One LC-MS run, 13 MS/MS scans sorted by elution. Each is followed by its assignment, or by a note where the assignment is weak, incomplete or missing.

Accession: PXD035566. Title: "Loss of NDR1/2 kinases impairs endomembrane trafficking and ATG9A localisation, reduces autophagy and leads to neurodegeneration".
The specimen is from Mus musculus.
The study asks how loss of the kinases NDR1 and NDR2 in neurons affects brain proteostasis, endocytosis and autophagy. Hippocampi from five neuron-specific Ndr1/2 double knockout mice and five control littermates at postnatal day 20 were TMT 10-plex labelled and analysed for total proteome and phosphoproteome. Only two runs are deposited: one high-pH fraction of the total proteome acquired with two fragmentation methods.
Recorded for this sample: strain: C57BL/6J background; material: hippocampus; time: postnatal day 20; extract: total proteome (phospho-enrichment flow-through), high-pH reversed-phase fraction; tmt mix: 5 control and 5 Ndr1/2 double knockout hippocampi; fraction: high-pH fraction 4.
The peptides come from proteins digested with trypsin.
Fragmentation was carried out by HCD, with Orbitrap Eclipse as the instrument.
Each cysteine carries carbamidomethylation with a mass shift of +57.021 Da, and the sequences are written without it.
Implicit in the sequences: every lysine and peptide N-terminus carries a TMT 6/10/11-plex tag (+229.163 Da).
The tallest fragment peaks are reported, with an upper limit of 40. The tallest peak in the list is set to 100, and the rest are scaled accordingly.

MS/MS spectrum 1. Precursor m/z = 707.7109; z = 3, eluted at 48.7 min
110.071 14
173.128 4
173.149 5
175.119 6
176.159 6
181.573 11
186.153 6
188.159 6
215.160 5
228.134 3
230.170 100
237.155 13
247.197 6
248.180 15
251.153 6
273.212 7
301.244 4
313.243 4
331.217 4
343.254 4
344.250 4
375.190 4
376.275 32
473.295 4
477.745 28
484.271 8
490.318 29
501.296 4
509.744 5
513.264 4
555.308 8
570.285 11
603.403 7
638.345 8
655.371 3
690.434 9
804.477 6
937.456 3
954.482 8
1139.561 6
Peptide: RDAM[Oxidation]PSDANLNSINK as its M+1 isotope, 0.90 or RDAMP[Oxidation]SDANLNSINK as its M+1 isotope, 0.05
Assignments, taking the likeliest candidate: 376.275 y1; 490.318 y2; 603.403 y3; 690.434 y4; 804.477 y5; 501.296 b2; 251.153 b2^2+; 509.744 b7^2+; 484.271 b2-17; 555.308 b3-17; 655.371 b4-64; 954.482 b7-64; 1139.561 b9-64; 230.170 whole tag

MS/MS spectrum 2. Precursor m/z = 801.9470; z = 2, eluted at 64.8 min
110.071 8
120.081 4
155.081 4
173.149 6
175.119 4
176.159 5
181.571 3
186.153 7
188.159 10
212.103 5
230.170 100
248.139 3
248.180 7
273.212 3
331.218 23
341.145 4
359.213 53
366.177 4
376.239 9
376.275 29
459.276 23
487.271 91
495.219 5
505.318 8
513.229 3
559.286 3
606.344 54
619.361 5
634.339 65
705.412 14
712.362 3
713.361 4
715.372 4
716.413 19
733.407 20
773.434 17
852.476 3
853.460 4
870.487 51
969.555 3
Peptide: EQFVPGPNEK, 0.99
Assignments: 376.275 y1; 505.318 y2; 619.361 y3; 716.413 y4; 773.434 y5; 870.487 y6; 969.555 y7; 359.213 b1; 487.271 b2; 634.339 b3; 733.407 b4; 852.476 y6-18; 853.460 y6-17; 331.218 a1; 459.276 a2; 606.344 a3; 705.412 a4; 155.081 PG internal; 212.103 PN internal; 341.145 PNE internal; 366.177 PGPN internal; 495.219 PGPNE internal; 120.081 immonium F; 230.170 whole tag

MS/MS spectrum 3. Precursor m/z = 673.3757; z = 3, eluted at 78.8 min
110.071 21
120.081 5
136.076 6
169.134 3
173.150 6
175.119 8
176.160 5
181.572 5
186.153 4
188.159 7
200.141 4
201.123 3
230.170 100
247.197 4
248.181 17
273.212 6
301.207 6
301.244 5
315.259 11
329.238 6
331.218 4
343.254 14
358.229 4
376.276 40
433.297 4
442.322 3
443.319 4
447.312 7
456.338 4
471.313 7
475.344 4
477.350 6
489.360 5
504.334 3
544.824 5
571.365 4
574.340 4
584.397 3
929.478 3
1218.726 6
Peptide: ILDENDNPPRFTK as its M+1 isotope, 0.75
Assignments: 376.276 y1; 544.824 y7^2+; 343.254 b1; 456.338 b2; 571.365 b3; 929.478 b6; 315.259 a1; 120.081 immonium F; 230.170 whole tag

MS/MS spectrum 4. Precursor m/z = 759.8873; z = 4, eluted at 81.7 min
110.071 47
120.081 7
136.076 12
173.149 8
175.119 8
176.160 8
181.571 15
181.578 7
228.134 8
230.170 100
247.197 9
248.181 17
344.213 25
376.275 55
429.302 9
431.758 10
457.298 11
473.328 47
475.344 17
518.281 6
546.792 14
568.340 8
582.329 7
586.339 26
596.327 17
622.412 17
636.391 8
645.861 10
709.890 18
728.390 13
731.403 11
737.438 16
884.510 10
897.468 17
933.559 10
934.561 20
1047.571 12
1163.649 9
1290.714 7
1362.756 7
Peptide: ARQYPWGVVQVENEN[Deamidated]HCDFVK as its M+2 isotope, 0.40 or ARQYPWGVVQVEN[Deamidated]ENHCDFVK as its M+2 isotope, 0.35 or ARQYPWGVVQ[Deamidated]VENENHCDFVK as its M+2 isotope, 0.10
Assignments, taking the likeliest candidate: 376.275 y1; 475.344 y2; 622.412 y3; 737.438 y4; 897.468 y5; 568.340 b3-17; 731.403 b4-17; 110.071 immonium H; 120.081 immonium F; 136.076 immonium Y; 230.170 whole tag

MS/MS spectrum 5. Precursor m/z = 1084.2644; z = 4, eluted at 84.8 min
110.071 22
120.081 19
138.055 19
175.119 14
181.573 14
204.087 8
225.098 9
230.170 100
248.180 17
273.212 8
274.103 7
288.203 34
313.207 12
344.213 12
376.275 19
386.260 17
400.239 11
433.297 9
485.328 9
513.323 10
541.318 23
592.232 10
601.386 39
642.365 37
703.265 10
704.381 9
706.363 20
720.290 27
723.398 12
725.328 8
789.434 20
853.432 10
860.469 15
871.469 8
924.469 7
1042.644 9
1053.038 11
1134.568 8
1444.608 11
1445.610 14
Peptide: M[Oxidation]SLEFATGDSTQPN[Deamidated]GGLSHTGTPKPPGVQMDQPCCR, 0.50
Assignments: 175.119 y1; 592.232 y4; 720.290 y5; 1444.608 y12; 706.363 b4; 853.432 b5; 924.469 b6; 703.265 y5-17; 400.239 b2-64; 513.323 b3-64; 642.365 b4-64; 789.434 b5-64; 860.469 b6-64; 274.103 TGD internal; 110.071 immonium H; 120.081 immonium F; 230.170 whole tag; 1445.610 y12 isotope

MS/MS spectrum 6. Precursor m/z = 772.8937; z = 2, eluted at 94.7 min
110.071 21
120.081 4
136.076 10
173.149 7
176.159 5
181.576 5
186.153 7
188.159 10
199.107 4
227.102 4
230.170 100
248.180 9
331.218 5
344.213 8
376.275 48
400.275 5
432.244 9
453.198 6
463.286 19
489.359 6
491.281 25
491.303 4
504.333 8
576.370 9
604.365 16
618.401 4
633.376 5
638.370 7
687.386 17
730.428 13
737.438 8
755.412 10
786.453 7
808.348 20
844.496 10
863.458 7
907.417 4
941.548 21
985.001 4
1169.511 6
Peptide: W[Oxidation]CTDVFDK, 0.90
Assignments: 376.275 y1; 491.303 y2; 638.370 y3; 737.438 y4; 432.244 b1; 808.348 b4; 907.417 b5; 1169.511 b7; 120.081 immonium F; 230.170 whole tag

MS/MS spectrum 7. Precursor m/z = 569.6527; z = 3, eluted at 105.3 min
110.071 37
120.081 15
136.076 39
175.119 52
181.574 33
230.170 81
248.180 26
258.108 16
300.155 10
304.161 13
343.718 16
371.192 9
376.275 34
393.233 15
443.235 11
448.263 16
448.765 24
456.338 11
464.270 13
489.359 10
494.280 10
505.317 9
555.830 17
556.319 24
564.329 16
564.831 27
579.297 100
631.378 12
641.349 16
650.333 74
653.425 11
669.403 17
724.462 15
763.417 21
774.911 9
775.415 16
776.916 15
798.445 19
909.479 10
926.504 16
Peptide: YADALQEIIRER as its M+1 isotope, 0.99
Assignments: 175.119 y1; 304.161 y2; 343.718 y5^2+; 564.329 y9^2+; 393.233 b1; 464.270 b2; 579.297 b3; 650.333 b4; 763.417 b5; 443.235 y3-17; 556.319 y4-17; 669.403 y5-17; 798.445 y6-17; 926.504 y7-17; 258.108 QE internal; 300.155 DAL internal; 371.192 LQE internal; 136.076 immonium Y; 230.170 whole tag; 564.831 y9^2+ isotope

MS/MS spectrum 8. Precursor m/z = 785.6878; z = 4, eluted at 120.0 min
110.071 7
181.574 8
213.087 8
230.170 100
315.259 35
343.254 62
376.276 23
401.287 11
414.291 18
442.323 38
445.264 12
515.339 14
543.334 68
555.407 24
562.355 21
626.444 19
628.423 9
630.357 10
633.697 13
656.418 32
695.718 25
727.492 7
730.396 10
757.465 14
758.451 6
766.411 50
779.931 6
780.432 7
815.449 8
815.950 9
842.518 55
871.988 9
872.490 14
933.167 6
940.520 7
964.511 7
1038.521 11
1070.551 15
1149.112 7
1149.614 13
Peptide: IVLATDPDADRLAVAELQENGRWK as its M+1 isotope, 0.99
Assignments: 376.276 y1; 562.355 y2; 445.264 y5^2+; 630.357 y8^2+; 730.396 y10^2+; 779.931 y11^2+; 815.449 y12^2+; 871.988 y13^2+; 633.697 y14^3+; 695.718 y16^3+; 1149.112 y18^2+; 766.411 y18^3+; 343.254 b1; 442.323 b2; 555.407 b3; 626.444 b4; 727.492 b5; 842.518 b6; 940.520 b16^2+; 757.465 y4-18; 758.451 y4-17; 872.490 y5-17; 315.259 a1; 213.087 DP internal; 230.170 whole tag; 780.432 y11^2+ isotope; 815.950 y12^2+ isotope; 1149.614 y18^2+ isotope

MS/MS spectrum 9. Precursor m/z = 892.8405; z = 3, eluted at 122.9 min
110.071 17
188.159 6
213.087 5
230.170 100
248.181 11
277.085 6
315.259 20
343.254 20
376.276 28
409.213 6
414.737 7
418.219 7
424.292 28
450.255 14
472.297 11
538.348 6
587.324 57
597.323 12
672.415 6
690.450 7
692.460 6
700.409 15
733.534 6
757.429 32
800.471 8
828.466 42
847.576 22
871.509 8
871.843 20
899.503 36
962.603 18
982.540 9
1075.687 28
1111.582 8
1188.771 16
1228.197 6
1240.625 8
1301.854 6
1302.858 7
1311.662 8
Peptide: IQSDLTSHEISLEEMKK as its M+1 isotope, 0.70
Assignments: 376.276 y1; 733.534 y2; 343.254 b1; 315.259 a1; 110.071 immonium H; 230.170 whole tag

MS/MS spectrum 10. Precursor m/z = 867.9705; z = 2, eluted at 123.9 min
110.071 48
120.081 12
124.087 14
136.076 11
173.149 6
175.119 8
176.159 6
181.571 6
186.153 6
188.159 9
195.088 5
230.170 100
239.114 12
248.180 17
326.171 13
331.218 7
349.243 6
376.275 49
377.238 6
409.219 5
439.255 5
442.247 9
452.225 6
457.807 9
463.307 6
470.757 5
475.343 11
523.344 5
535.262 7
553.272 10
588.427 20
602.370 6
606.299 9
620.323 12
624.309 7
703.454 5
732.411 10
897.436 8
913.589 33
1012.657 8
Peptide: PGSMGLPRFYPAGR, 0.25 or FQDFEVEFSK as its M+1 isotope, 0.20
Assignments, taking the likeliest candidate: 175.119 y1; 624.309 y11-17^2+; 120.081 immonium F; 136.076 immonium Y; 230.170 whole tag

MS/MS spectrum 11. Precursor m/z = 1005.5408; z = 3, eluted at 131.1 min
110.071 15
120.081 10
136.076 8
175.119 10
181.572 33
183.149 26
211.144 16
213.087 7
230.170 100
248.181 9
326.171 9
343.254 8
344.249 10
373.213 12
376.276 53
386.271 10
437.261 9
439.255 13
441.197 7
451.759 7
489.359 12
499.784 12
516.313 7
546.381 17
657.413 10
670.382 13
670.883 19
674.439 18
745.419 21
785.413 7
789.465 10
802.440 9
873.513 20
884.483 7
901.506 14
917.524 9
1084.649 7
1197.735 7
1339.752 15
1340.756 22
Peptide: RFPDGVPLLDPIDDM[Oxidation]GIQDQGLK as its M+1 isotope, 0.95
Assignments: 376.276 y1; 489.359 y2; 546.381 y3; 674.439 y4; 789.465 y5; 917.524 y6; 386.271 b1; 745.419 b4; 373.213 b4^2+; 802.440 b5; 901.506 b6; 499.784 b7^2+; 1339.752 b10; 670.382 b10^2+; 657.413 y4-17; 516.313 b2-17; 785.413 b5-17; 884.483 b6-17; 873.513 a6; 183.149 PL-28 internal; 211.144 PL internal; 213.087 PD internal; 326.171 LDP internal; 439.255 PLLD internal; 441.197 DPID internal; 120.081 immonium F; 230.170 whole tag; 670.883 b10^2+ isotope; 1340.756 b10 isotope

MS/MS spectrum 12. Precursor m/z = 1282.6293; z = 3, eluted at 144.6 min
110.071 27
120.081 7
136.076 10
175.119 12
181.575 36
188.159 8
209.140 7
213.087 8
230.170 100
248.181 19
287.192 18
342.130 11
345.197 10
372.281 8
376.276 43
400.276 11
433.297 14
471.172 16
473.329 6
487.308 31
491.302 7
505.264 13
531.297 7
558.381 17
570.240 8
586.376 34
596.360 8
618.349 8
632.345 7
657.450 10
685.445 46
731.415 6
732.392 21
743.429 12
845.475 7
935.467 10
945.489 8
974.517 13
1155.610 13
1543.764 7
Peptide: GLSVVPDEEVIDM[Oxidation]YEGSHVPLEQMSDFYGK as its M+1 isotope, 0.80 or GLSVVPDEEVIDMYEGSHVPLEQM[Oxidation]SDFYGK as its M+1 isotope, 0.05
Assignments, taking the likeliest candidate: 376.276 y1; 433.297 y2; 596.360 y3; 743.429 y4; 945.489 y6; 1543.764 y11; 287.192 b1; 400.276 b2; 487.308 b3; 586.376 b4; 685.445 b5; 1155.610 b9; 372.281 a2; 558.381 a4; 657.450 a5; 213.087 PD internal; 342.130 PDE internal; 471.172 PDEE internal; 570.240 PDEEV internal; 110.071 immonium H; 120.081 immonium F; 136.076 immonium Y; 230.170 whole tag

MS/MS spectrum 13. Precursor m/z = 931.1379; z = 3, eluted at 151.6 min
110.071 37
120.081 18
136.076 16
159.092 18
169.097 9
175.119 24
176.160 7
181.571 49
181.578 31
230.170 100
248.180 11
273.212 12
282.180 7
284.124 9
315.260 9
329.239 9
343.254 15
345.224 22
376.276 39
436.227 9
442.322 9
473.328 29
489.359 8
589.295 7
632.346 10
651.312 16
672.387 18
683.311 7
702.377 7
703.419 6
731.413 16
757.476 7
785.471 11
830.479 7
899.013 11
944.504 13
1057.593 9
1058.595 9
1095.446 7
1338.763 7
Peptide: RDTM[Oxidation]ADGAWDSPALLLELEDAVR as its M+2 isotope, 0.70 or RDTMADGAW[Oxidation]DSPALLLELEDAVR as its M+2 isotope, 0.20
Assignments, taking the likeliest candidate: 175.119 y1; 345.224 y3; 589.295 y5; 702.377 y6; 944.504 y8; 1057.593 y9; 1338.763 y12; 159.092 immonium W; 230.170 whole tag; 1058.595 y9 isotope